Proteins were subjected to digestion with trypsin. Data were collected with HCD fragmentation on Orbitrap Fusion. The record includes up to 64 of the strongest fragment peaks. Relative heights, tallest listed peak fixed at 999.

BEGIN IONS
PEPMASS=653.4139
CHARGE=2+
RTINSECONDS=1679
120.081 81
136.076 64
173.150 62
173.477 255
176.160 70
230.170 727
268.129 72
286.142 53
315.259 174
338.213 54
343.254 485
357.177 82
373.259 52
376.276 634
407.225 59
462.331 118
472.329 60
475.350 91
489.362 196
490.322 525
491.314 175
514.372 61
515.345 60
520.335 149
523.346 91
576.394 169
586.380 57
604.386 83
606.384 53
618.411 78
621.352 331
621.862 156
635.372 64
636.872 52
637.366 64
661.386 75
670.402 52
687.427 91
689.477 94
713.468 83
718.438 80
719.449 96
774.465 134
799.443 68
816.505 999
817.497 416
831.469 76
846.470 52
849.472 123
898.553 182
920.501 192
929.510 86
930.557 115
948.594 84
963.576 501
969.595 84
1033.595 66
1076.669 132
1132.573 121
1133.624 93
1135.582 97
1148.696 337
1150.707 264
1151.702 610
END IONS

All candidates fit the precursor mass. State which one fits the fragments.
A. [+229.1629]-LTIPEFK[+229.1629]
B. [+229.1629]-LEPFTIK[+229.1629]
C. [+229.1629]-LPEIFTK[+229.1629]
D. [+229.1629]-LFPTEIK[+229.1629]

Answer D: [+229.1629]-LFPTEIK[+229.1629].

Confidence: 0.98
Peak annotations: 376.276 y1 | 489.362 y2 | 618.411 y3 | 719.449 y4 | 816.505 y5 | 963.576 y6 | 343.254 b1 | 490.322 b2 | 930.557 b6 | 472.329 y2-NH3 | 315.259 a1 | 462.331 a2 | 120.081 immonium F | 230.170 tag ion